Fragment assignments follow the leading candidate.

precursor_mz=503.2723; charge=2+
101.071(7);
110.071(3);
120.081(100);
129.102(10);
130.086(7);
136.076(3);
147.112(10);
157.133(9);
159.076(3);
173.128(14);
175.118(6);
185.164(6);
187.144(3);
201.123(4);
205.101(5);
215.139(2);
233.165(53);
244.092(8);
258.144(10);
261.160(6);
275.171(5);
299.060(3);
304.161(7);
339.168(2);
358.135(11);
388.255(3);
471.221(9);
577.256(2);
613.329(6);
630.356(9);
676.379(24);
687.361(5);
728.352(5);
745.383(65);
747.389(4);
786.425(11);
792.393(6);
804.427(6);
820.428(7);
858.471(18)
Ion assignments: 101.071 imm. Q; 120.081 imm. F; 129.102 y1-H2O; 130.086 y1-NH3; 147.112 y1; 233.165 a2; 258.144 y2-NH3; 261.160 b2; 275.171 y2; 358.135 DNQ internal; 388.255 y3; 471.221 IDNQ internal; 613.329 y5-NH3; 630.356 y5; 728.352 y6-NH3; 745.383 y6; 858.471 y7
Proposed peptide: FIDNQLQK
Confidence: 99%
Competing matches: -
Modified residues: none
Matched intensity: 70%
Bonds covered: 6 of 7
Observed mass: 1004.530 Da
Stretches of unproven order: N4-Q5

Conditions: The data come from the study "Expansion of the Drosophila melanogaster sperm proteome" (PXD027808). The sample was prepared from Drosophila melanogaster. Sample details: strain: w1118; material: sperm from seminal vesicles; time: 7 days old; medium: cornmeal medium. Enzymatic digestion was performed using trypsin. MS/MS acquired on Q Exactive.